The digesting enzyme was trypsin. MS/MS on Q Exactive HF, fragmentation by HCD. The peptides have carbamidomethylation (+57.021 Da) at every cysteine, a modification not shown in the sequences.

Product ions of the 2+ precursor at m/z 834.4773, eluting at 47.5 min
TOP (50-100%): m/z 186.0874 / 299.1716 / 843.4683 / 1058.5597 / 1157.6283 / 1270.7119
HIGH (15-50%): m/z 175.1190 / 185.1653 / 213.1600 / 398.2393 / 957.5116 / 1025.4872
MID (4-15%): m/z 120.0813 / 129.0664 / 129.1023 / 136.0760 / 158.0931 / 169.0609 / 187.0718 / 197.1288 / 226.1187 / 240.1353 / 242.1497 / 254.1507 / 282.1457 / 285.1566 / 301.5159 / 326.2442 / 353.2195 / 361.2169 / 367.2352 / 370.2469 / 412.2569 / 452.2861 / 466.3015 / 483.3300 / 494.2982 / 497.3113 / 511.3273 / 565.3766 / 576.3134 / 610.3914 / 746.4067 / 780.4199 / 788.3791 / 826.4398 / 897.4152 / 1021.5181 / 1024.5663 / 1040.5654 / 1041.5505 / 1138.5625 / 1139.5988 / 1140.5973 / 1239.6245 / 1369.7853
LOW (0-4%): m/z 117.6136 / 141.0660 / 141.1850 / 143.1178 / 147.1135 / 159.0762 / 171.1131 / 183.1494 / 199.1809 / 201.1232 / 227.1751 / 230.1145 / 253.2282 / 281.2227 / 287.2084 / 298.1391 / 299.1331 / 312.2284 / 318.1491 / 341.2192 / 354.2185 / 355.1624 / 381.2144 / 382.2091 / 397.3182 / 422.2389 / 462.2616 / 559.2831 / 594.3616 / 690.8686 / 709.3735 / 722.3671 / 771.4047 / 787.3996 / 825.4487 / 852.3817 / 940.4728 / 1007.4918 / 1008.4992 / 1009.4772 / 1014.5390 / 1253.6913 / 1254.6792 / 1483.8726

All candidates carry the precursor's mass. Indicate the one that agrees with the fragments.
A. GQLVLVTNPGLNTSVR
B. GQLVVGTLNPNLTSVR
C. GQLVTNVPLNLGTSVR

Option: A; peptide: GQLVLVTNPGLNTSVR.

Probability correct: 0.99
Assigned peaks: 143.1178 is internal GL-CO; 158.0931 is a2+; 169.0609 is b2-NH3+; 171.1131 is internal GL; 175.1190 is y1+; 185.1653 is internal LV-CO; 186.0874 is b2+; 201.1232 is internal VT; 213.1600 is internal LV; 242.1497 is internal QL; 282.1457 is b3-NH3+; 285.1566 is internal GLN; 299.1716 is b3+; 312.2284 is internal VLV; 326.2442 is internal LVL; 341.2192 is internal QLV; 361.2169 is y3+; 370.2469 is a4+; 381.2144 is b4-NH3+; 382.2091 is internal NPGL; 398.2393 is b4+; 422.2389 is y8++; 462.2616 is y4+; 483.3300 is a5+; 494.2982 is b5-NH3+; 511.3273 is b5+; 559.2831 is y5-NH3+; 576.3134 is y5+; 610.3914 is b6+; 746.4067 is y7+; 825.4487 is y8-H2O+; 826.4398 is y8-NH3+; 843.4683 is y8+; 957.5116 is y9+; 1058.5597 is y10+; 1140.5973 is y11-NH3+; 1157.6283 is y11+; 1253.6913 is y12-NH3+; 1270.7119 is y12+; 1369.7853 is y13+